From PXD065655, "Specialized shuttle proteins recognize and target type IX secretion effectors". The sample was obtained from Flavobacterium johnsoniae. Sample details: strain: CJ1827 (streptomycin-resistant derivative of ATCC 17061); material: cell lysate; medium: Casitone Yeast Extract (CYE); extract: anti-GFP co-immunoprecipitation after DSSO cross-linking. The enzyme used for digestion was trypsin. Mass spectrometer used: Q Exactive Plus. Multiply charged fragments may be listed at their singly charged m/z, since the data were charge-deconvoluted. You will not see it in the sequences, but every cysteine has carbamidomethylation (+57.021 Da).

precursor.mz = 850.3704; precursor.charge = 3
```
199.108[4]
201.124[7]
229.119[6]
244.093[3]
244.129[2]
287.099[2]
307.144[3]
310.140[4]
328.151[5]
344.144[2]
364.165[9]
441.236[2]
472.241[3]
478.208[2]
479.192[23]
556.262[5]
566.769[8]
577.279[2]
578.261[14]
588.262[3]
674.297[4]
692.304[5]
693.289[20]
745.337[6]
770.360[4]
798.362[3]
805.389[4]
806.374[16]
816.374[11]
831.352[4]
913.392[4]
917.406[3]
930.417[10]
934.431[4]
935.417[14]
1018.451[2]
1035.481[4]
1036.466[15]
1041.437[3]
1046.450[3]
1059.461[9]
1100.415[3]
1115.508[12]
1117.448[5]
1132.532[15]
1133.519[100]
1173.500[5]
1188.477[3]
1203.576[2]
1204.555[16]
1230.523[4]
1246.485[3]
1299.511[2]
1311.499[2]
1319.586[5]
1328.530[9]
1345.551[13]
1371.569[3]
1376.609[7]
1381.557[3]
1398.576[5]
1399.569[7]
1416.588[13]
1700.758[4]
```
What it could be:
* VEDKSDAANENGDAPTEIDVN(deam)GCK	fairly confident
Mods: deamidation on N21
Formula: C101H161N29O46S
Monoisotopic mass: 2548.0871 Da
Source protein: Conserved repeat domain protein (Fjoh_3952, A5FCV7)
Neutral mass: 2548.089 Da
Residues the ladder does not order: V1-E2, S5-D6, C23-K24
Peak assignments:
```
199.108[4] [int(PT)]
201.124[7] [a2]
229.119[6] [b2]
244.093[3] [int(NE)]
244.129[2] [int(DK)]
287.099[2] [int(NGD)]
307.144[3] [y2]
310.140[4] [int(PTE-18)]
328.151[5] [int(PTE)]
344.144[2] [b3]
364.165[9] [y3]
441.236[2] [int(PTEI)]
472.241[3] [b4]
478.208[2] [none]
479.192[23] [y4]
556.262[5] [int(PTEID)]
566.769[8] [none]
577.279[2] [none]
578.261[14] [y5]
588.262[3] [none]
674.297[4] [b6]
692.304[5] [none]
693.289[20] [y6]
745.337[6] [b7]
770.360[4] [none]
798.362[3] [b8-18]
805.389[4] [none]
806.374[16] [y7]
816.374[11] [b8]
831.352[4] [none]
913.392[4] [b9-17]
917.406[3] [y8-18]
930.417[10] [b9]
934.431[4] [none]
935.417[14] [y8]
1018.451[2] [y9-18]
1035.481[4] [none]
1036.466[15] [y9]
1041.437[3] [none]
1046.450[3] [none]
1059.461[9] [b10]
1100.415[3] [none]
1115.508[12] [y10-18]
1117.448[5] [none]
1132.532[15] [none]
1133.519[100] [y10]
1173.500[5] [b11]
1188.477[3] [none]
1203.576[2] [none]
1204.555[16] [y11]
1230.523[4] [b12]
1246.485[3] [none]
1299.511[2] [none]
1311.499[2] [none]
1319.586[5] [y12]
1328.530[9] [b13-17]
1345.551[13] [b13]
1371.569[3] [none]
1376.609[7] [y13]
1381.557[3] [none]
1398.576[5] [b14-18]
1399.569[7] [b14-17]
1416.588[13] [b14]
1700.758[4] [none]
```